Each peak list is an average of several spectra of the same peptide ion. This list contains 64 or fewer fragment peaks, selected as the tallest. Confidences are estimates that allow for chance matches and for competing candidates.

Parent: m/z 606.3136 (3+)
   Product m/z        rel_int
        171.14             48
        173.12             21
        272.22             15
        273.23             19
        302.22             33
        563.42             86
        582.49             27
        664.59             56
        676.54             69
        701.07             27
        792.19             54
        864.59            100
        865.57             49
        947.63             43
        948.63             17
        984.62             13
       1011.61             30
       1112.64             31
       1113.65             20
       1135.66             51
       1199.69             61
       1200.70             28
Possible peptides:
#1 GLFTAQSTM(ox)STLYRPK - 0.99
PTMs: oxidation on M9; Formula: C80H129N21O25S; Intensity explained: 64%; Residues the ladder does not order: G1-L2, F3-A5, S10-T11, Y13-K16
Peak identities: 864.59 y7 | 563.42 y4 | 676.54 y5 | 1199.69 y10 | 664.59 y11^2 | 865.57 y7 M+1 | 171.14 b2 | 1112.64 y9 | 1011.61 y8 | 1200.70 y10 M+1 | 1113.65 y9 M+1

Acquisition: Sample: Zea mays. The peptide ions were fragmented by HCD. Fragment masses are of low resolution, good to about 0.5 m/z.